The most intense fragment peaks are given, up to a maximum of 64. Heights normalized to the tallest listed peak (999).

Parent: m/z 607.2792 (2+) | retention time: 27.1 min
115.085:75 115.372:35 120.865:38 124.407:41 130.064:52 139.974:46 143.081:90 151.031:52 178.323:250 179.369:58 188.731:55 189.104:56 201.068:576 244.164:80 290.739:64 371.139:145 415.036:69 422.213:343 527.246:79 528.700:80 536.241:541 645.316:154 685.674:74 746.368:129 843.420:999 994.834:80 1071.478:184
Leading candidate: AAC[+125.0477]PTGASDAPK (prob. 90%)
Modifications: N-ethylmaleimide on C3; Formula: C50H80N14O19S; Calculated mass: 1212.5445 Da; Intensity explained: 62%; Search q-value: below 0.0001; Residues the ladder does not order: G6-A10, P11-K12
Annotated peaks: 244.164 [y2], 645.316 [y7], 746.368 [y8], 843.420 [y9], 422.213 [y9++], 1071.478 [y10], 536.241 [y10++], 143.081 [b2], 371.139 [b3], 115.085 [a2]

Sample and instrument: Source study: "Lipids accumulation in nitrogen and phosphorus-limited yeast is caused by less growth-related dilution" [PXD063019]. Species in the dataset: Yarrowia lipolytica and Rhodotorula toruloides. Sample conditions: strain: IFO0880; material: cells; method: label-free data-dependent acquisition, Orbitrap Fusion Lumos. Digestion was done with trypsin. Fragment ions were generated by HCD.